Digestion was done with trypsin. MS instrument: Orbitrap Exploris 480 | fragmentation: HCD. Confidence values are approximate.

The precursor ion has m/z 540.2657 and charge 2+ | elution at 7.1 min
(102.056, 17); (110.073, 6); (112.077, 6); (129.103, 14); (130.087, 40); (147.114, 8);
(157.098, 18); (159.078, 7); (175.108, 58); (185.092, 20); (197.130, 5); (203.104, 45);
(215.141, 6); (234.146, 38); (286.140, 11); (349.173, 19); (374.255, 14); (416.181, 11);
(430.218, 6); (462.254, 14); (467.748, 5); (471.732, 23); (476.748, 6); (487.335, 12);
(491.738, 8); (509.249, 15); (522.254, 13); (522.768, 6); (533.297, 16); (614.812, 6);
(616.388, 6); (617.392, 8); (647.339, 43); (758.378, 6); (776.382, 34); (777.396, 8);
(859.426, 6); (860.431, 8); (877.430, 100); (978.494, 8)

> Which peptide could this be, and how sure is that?
TTTENALDSK
Confidence: almost certain

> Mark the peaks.
102.056 is immonium E; 129.103 is y1-H2O; 130.087 is y1-NH3; 147.114 is y1; 175.108 is a2; 185.092 is b2-H2O; 203.104 is b2; 234.146 is y2; 286.140 is b3-H2O; 349.173 is y3; 416.181 is int(TENA); 430.218 is y8-H2O(2+); 462.254 is y4; 533.297 is y5; 647.339 is y6; 758.378 is y7-H2O; 776.382 is y7; 859.426 is y8-H2O; 877.430 is y8

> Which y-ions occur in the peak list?
y1, y2, y3, y4, y5, y6, y7 and y8.